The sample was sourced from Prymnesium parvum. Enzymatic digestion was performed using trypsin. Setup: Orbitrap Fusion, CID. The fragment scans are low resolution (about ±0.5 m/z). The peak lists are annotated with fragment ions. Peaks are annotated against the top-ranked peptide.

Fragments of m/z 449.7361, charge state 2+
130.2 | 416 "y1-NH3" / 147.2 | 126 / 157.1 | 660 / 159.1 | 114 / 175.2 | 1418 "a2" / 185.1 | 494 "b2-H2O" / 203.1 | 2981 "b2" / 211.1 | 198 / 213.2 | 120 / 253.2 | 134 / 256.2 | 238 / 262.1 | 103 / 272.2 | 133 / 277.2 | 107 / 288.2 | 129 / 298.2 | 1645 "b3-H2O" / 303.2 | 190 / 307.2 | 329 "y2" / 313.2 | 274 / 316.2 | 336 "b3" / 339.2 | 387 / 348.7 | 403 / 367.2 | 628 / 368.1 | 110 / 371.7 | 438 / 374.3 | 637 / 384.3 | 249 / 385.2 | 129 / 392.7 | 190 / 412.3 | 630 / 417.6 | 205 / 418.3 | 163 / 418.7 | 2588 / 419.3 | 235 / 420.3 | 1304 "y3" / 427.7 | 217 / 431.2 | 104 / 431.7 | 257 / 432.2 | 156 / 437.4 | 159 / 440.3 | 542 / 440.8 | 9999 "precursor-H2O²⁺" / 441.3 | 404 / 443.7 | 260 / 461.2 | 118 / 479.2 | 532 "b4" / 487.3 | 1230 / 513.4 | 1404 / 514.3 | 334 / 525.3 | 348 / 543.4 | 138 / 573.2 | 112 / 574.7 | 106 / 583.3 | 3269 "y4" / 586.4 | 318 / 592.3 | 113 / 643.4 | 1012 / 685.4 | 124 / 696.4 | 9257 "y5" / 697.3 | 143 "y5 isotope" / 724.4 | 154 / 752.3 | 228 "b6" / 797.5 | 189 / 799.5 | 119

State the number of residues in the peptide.
Its length is 7 residues.

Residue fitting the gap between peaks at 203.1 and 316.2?
The two peaks differ by 113.1; this matches leucine or isoleucine (L/I), residue mass 113.1.

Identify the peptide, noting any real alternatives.
* TTLYIC(cam)K (prob. 99%)

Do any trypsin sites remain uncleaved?
None.

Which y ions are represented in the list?
y2, y3, y4 and y5.

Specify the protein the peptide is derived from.
Ammonium transporter (AB1Y20_005113, A0AB34J2F3), residues 348 to 354.